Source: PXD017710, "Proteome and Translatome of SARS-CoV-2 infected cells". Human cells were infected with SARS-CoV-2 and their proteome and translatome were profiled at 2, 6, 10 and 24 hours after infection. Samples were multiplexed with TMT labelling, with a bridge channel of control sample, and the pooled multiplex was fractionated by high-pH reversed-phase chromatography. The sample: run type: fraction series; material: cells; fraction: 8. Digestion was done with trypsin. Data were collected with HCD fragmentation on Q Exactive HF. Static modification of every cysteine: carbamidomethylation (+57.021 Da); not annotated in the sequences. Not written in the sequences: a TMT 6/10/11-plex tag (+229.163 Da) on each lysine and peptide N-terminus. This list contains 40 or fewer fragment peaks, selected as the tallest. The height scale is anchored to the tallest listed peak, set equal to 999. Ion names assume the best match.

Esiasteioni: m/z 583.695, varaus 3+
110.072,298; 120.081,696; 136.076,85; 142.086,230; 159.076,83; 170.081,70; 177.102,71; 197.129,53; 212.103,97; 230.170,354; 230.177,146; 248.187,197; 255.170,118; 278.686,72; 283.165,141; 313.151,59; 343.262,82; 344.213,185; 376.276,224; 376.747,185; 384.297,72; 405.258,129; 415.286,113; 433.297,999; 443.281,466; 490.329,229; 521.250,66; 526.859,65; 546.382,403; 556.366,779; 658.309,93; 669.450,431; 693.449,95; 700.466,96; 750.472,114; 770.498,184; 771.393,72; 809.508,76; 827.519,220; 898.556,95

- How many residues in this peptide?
  Residues: 13.

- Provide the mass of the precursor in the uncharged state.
  From (m/z − 1.00728) × 3 we get 1748.063 Da.

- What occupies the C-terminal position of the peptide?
  K (lysine).

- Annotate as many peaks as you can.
  y1 at 376.276, y2 at 433.297, y3 at 546.382, y4 at 693.449, y5 at 750.472, b1 at 344.213, b2 at 443.281, b3 at 556.366, b4 at 669.450, b5 at 770.498, b6 at 827.519, b7 at 898.556, b6-H2O at 809.508, a2 at 415.286, int. TG at 159.076, imm F at 120.081, intact tag at 230.170

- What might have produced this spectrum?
  - NVLLTGATGFLGK	0.99

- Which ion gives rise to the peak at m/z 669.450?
  Peak m/z 669.450 -> b4: the first 4 residues (NVLL), charge 1+.

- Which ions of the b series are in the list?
  b1, b2, b3, b4, b5, b6 and b7.

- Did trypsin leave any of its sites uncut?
  No, none.

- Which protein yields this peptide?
  Fatty acyl-CoA reductase 1 (FAR1, Q8WVX9), residues 12 to 24.